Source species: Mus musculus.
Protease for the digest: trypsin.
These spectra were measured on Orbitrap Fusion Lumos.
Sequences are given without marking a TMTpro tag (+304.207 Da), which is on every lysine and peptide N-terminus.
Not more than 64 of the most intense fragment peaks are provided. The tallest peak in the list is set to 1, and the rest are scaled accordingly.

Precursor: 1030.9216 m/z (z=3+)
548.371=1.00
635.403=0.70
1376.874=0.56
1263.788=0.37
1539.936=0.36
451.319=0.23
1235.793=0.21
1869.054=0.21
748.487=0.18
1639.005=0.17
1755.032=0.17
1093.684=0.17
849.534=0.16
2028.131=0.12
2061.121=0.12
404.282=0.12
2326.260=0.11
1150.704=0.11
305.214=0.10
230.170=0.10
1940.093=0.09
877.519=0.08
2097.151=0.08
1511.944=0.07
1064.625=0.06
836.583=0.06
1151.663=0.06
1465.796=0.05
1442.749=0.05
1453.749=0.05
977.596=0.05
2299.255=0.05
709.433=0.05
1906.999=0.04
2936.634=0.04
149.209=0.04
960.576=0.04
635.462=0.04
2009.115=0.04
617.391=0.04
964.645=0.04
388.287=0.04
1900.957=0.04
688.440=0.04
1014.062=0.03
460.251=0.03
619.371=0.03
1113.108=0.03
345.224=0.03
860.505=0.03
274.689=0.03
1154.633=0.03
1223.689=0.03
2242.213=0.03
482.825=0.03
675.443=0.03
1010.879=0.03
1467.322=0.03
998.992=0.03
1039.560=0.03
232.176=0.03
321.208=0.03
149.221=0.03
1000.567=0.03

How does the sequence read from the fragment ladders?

Converting the precursor at m/z 1030.9216 (3+) to neutral mass gives 3089.743 Da.

Reading the y ions from the C-terminus, with water plus a proton (19.018) as the start:
y1 451.319: +432.301 = K(+304.21)
y2 548.371: +97.052 = P
y3 635.403: +87.032 = S
y4 748.487: +113.084 = L/I
y5 849.534: +101.047 = T
y6 977.596: +128.062 = Q
y7 1064.625: +87.029 = S
y8 1151.663: +87.038 = S
From the last y ion to the whole peptide (MH+): 1939.09 = a gap (residues unknown)

For the b series, read from the N-terminus and start from a proton (1.007):
b1 404.282: +403.275 = V with the terminal +304.21
b2 836.583: +432.301 = K(+304.21)
b3 964.645: +128.062 = Q
b4 1093.684: +129.039 = E
b5 1150.704: +57.020 = G
b6 1263.788: +113.084 = L/I
b7 1376.874: +113.086 = L/I
b8 1539.936: +163.062 = Y
b9 1639.005: +99.069 = V
b11 1869.054: +230.049 = tentatively D + D
b12 1940.093: +71.039 = A
b(n) 2242.213: +302.120 = a gap (residues unknown)

The steps fix VKQEGLLYV[gap 230.049]ASSQTLSPK, where a mass stands for residues that they leave open. L stands for leucine or isoleucine, which have the same mass.

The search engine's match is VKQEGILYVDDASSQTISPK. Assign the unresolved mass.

- DD: calculated 230.054, observed 230.049
Total: 3089.743 Da calculated, 3089.743 Da from the precursor.

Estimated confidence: confident
Peak annotations: y2^2+ at 274.689, cleaved tag at 305.214, b1 at 404.282, y1 at 451.319, b3^2+ at 482.825, y2 at 548.371, y3-H2O at 617.391, y3 at 635.403, y4 at 748.487, b2 at 836.583, y5 at 849.534, b10^2+ at 877.519, b3 at 964.645, y6 at 977.596, b13^2+ at 1014.062, y7 at 1064.625, b4 at 1093.684, b15-NH3^2+ at 1113.108, b5 at 1150.704, y8 at 1151.663, a6 at 1235.793, b6 at 1263.788, b7 at 1376.874, a8 at 1511.944, b8 at 1539.936, b9 at 1639.005, b11 at 1869.054, b12 at 1940.093, b13-H2O at 2009.115, b15 at 2242.213